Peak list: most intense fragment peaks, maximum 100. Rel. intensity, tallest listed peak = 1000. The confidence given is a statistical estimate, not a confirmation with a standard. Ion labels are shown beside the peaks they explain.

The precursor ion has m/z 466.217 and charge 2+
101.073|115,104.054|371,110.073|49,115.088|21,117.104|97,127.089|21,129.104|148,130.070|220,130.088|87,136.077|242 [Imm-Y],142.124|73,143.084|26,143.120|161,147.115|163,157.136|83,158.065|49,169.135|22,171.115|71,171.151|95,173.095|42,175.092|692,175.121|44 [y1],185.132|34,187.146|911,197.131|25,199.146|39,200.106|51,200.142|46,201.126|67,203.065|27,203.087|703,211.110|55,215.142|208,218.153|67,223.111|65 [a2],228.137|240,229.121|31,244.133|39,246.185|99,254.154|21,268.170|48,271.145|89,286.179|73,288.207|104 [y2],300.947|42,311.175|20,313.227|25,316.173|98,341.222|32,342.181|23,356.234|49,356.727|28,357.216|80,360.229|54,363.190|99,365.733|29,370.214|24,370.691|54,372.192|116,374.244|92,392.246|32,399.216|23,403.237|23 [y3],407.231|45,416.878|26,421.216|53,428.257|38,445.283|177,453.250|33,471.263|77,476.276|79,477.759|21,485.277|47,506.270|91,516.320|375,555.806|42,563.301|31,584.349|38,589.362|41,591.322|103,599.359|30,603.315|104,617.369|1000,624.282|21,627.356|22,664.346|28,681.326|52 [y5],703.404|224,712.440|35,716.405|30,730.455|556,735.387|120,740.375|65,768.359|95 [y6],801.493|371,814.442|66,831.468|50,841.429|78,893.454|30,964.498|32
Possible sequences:
* YSYDDIR, fairly confident
PTMs: none
Elemental formula: C41H58N10O15
Backbone bonds with an ion: 5 of 6
Neutral mass: 930.419 Da
Probably co-isolated: TIAVGLTHGADAAAK, charge 3, m/z 465.93; its peaks: 147.115 y1 | 215.142 b2 | 218.153 y2 | 286.179 b3 | 360.229 y4 | 603.315 y7 | 740.375 y8 | 841.429 y9

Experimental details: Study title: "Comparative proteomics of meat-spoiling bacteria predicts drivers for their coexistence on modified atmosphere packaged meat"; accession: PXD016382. Experimental condition: material: bacterial cells; medium: meat simulation medium; time: exponential growth phase. Proteins were cut into peptides with trypsin. Fragmentation by HCD; spectra measured on Q Exactive HF-X.